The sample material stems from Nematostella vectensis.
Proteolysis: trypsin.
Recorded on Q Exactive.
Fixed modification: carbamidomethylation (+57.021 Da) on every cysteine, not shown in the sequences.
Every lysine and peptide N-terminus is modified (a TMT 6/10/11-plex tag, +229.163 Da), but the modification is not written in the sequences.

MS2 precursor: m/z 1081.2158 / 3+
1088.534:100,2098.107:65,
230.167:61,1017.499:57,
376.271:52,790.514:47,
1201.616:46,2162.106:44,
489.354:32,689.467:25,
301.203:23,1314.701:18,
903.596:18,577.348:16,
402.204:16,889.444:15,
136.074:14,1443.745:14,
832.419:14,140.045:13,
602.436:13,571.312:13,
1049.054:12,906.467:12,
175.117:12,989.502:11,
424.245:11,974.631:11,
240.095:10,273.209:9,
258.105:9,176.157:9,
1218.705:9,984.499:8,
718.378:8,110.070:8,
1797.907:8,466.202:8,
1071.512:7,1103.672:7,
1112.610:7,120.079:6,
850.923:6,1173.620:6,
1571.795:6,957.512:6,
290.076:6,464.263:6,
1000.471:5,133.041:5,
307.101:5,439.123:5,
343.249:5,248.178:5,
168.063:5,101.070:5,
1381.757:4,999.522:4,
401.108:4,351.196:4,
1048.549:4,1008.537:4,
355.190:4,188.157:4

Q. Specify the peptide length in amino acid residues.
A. The peptide has 24 residues.

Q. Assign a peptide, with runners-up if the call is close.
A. GHFFNGQALIEQECYDEAITSLLK (confidence 0.99)

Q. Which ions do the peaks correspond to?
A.
* 376.27 = y1+
* 489.35 = y2+
* 602.44 = y3+
* 689.47 = y4+
* 790.51 = y5+
* 903.60 = y6+
* 974.63 = y7+
* 1103.67 = y8+
* 1218.71 = y9+
* 1381.76 = y10+
* 424.25 = b2+
* 571.31 = b3+
* 718.38 = b4+
* 832.42 = b5+
* 889.44 = b6+
* 1017.50 = b7+
* 1088.53 = b8+
* 1201.62 = b9+
* 1314.70 = b10+
* 1443.75 = b11+
* 1571.80 = b12+
* 850.92 = b13++
* 1000.47 = b7-NH3+
* 1071.51 = b8-NH3+
* 989.50 = a7+
* 1173.62 = a9+
* 240.10 = int(EQ-H2O)
* 258.11 = int(EQ)
* 290.08 = int(EC)
* 439.12 = int(CYD)
* 466.20 = int(FFNG)
* 101.07 = imm Q
* 110.07 = imm H
* 120.08 = imm F
* 133.04 = imm C(cam)
* 136.07 = imm Y
* 230.17 = intact tag

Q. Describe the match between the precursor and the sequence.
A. Computed m/z 1081.2250, giving -8.5 ppm error.